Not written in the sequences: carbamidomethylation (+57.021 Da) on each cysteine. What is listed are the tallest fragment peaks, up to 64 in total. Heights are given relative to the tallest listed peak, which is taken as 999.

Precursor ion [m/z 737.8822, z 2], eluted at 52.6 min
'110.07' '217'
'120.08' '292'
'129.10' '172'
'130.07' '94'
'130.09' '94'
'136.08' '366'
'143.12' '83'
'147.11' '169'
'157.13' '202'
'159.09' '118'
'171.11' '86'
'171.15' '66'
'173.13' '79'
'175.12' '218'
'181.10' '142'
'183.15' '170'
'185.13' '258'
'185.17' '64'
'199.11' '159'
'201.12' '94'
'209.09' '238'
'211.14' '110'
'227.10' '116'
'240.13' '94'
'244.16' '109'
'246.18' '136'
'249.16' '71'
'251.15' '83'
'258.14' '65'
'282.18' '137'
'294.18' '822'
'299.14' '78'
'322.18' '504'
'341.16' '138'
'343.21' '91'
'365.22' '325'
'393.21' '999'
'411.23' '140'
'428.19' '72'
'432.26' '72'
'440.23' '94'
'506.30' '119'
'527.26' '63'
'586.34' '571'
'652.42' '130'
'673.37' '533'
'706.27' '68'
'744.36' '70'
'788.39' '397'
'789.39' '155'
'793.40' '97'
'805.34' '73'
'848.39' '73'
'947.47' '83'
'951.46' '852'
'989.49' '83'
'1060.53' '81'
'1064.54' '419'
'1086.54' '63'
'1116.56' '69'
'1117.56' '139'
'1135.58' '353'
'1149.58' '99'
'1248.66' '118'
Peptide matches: {"EPIALYDSPGWVK": 0.99}
Monoisotopic mass: 1473.7504 Da | Precursor mass error: -0.4 ppm | Explained intensity: 62% | Bonds covered: 10 of 12 | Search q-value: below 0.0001 | Protein match: Carnitine O-acetyltransferase (FRAAL1805, Q0RPS4) | Position in protein: 525-537 | Protein's organism: Frankia alni | Neutral mass: 1473.750 Da | Stretches of unproven order: E1-P2, P9-G10
What each peak is: b4-H2O (393.21) | y8 (951.46) | y5 (586.34) | y6 (673.37) | b3-H2O (322.18) | y9 (1064.54) | y7 (788.39) | Imm-Y (136.08) | y10 (1135.58) | IA internal (185.13) | b2-H2O (209.09) | IA-CO internal (157.13) | y1-H2O (129.10) | PI-CO internal (183.15) | y1 (147.11) | a2 (199.11) | b4 (411.23) | PIA internal (282.18) | y2 (246.18) | b5-H2O (506.30) | y11 (1248.66) | Imm-W (159.09) | b2 (227.10) | PI internal (211.14) | PGWV internal (440.23) | y1-NH3 (130.09) | y3 (432.26) | SPGW internal (428.19)

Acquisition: Organism(s): Frankia alni ACN14a. Sample conditions: strain: ACN14a. Enzymatic digestion was performed using trypsin. The experiment used Q Exactive as its mass spectrometer.